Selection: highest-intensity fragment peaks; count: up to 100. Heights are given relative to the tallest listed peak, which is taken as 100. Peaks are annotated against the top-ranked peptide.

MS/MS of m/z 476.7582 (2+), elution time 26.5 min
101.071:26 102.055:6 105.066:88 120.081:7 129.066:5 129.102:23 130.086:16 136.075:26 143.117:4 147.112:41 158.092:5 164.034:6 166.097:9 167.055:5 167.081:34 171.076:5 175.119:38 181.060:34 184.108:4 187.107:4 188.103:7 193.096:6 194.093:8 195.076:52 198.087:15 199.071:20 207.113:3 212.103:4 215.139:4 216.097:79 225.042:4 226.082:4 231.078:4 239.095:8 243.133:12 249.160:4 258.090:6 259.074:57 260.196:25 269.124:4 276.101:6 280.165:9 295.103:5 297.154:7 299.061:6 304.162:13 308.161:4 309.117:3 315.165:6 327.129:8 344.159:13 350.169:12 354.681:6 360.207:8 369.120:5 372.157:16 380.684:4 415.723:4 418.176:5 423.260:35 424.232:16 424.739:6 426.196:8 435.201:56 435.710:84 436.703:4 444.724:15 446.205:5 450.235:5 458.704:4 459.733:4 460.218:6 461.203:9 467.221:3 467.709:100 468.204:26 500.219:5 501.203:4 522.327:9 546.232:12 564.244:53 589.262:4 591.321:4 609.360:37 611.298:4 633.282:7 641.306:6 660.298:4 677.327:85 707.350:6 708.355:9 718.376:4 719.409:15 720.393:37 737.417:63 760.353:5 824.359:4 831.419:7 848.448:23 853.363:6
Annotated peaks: {"y1 +K": 147.112, "y2 +L": 260.196, "y3 +Y": 423.260, "y4 +V": 522.327, "y5 +S": 609.360, "y6 +Q": 737.417, "b2 +SQ": 216.097, "b3 +Q": 344.159, "y1-18": 129.102, "y1-17": 130.086, "y6-18": 719.409, "y6-17": 720.393, "y6-18^2": 360.207, "y7-17": 848.448, "y7-18^2": 424.232, "b2-18": 198.087, "b2-17": 199.071, "b3-17": 327.129, "a2": 188.103, "internal-QSV-18": 297.154, "internal-QSV": 315.165, "internal-SVY": 350.169, "immonium Q": 101.071, "immonium Y": 136.075}
First choice: SQQSVYLK
Reliability: near certain
Molecular formula: C42H69N11O14 | Theoretical neutral mass: 951.5025 Da | Precursor error: -0.7 ppm | Bonds covered: 6 of 7 | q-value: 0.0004 | Neutral mass: 951.502 Da

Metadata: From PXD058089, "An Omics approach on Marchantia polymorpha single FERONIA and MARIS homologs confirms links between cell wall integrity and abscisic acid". Source species: Marchantia polymorpha. Digestion: trypsin. Instrument used: Q Exactive Plus. Fragmentation used: HCD.